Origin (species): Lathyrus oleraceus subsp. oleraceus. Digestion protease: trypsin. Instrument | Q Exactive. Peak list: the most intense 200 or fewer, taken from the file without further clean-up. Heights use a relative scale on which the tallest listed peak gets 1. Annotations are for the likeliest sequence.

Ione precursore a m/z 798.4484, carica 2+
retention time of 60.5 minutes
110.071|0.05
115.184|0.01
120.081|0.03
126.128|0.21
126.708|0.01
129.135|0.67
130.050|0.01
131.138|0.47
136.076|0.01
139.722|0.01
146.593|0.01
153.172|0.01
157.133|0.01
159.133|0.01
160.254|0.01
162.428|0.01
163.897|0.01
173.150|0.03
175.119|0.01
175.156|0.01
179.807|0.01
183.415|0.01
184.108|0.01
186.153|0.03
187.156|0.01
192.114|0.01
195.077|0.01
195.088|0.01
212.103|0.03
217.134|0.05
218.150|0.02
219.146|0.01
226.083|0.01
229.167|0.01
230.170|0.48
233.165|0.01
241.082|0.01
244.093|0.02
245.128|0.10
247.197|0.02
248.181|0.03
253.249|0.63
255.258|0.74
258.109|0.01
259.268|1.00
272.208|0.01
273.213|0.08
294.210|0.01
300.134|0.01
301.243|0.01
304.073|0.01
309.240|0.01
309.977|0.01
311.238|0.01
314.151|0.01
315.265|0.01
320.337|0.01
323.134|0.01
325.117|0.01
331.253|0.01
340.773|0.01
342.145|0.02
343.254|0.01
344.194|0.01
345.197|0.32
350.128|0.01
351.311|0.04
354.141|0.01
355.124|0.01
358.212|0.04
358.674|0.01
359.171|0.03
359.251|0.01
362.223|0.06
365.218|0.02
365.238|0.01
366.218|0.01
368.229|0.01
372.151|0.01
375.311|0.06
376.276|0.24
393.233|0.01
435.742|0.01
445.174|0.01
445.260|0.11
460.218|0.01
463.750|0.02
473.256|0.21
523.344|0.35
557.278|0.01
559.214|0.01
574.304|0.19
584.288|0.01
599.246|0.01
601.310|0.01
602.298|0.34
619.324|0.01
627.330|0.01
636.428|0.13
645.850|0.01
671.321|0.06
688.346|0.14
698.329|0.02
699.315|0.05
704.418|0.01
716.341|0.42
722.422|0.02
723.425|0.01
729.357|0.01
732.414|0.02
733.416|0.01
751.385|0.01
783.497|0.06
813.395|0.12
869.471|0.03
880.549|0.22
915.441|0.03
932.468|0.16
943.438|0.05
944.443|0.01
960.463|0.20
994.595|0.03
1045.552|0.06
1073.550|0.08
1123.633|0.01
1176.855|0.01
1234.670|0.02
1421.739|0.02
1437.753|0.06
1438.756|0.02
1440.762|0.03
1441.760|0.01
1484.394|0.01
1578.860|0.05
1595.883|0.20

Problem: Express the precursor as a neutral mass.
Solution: Neutral mass: 1594.882 Da; formula: (m/z − 1.00728) × 2.

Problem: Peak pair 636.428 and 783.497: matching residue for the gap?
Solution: Difference 147.069, in line with phenylalanine (F) (residue mass 147.068).

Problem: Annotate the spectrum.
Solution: 129.135 (reporter ion), 230.170 (intact tag), 131.138 (reporter ion), 716.341 (b4), 523.344 (y2), 602.298 (b3), 345.197 (b1), 376.276 (y1), 880.549 (y5), 126.128 (reporter ion), 473.256 (b2), 1595.883 (parent), 960.463 (b6), 574.304 (a3), 932.468 (a6), 688.346 (a4), 636.428 (y3), 813.395 (b5), 445.260 (a2), 245.128 (int. PF), 1073.550 (b7), 783.497 (y4), 1045.552 (a7), 217.134 (int. PF-CO), 699.315 (b4-NH3), 943.438 (b6-NH3), 358.212 (int. PFI), 120.081 (Imm-F), 994.595 (y6), 359.171 (int. NPF), 212.103 (int. NP), 244.093 (int. EN), 1234.670 (y8-NH3), 698.329 (b4-H2O), 1123.633 (y7), 584.288 (b3-H2O), 372.151 (int. QEN), 258.109 (int. QE), 354.141 (int. QEN-H2O), 359.251 (y1-NH3), 184.108 (int. NP-CO), 226.083 (int. EN-H2O), 944.443 (b6-NH3 iso1)

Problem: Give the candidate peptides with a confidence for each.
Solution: [+229.1629]-DQENPFIFK[+229.1629]
How sure: 0.99